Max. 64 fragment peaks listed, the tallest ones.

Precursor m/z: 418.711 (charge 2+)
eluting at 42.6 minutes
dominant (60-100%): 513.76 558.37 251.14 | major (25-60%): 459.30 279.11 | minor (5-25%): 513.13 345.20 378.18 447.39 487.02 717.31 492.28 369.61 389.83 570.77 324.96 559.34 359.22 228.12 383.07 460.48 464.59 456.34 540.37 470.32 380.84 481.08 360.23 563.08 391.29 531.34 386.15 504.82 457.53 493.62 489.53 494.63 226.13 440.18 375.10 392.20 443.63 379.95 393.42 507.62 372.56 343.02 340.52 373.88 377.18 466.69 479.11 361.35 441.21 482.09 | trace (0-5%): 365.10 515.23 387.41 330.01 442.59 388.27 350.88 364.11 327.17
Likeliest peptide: DYVNPKT (0.99)
Molecular formula: C37H57N9O13 | Matched intensity: 45% | Bonds covered: 4 of 6 | Source protein: Ribonucleoside-diphosphate reductase large chain (cdc22, P36602) | Observed mass: 835.407 Da
Fragment ions:
ion	m/z
y3 +PKT	345.20
y4 +N	459.30
y5 +V	558.37
b2 +DY	279.11
b3 +V	378.18
b4 +N	492.28
b6 +PK	717.31
b6²⁺	359.22
y3-H2O	327.17
y5-H2O	540.37
a2	251.14
y4 13C	460.48
y5 13C	559.34

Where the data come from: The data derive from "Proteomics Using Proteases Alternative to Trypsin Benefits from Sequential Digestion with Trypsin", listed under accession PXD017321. Origin (species): Schizosaccharomyces pombe OY26. Recorded for this sample: strain: oy26; material: whole cell lysate; extract: in-gel digest with AspN. Digestion: Asp-N. Acquired on LTQ Orbitrap Elite with CID. Expect fragment mass errors of up to 0.5 m/z.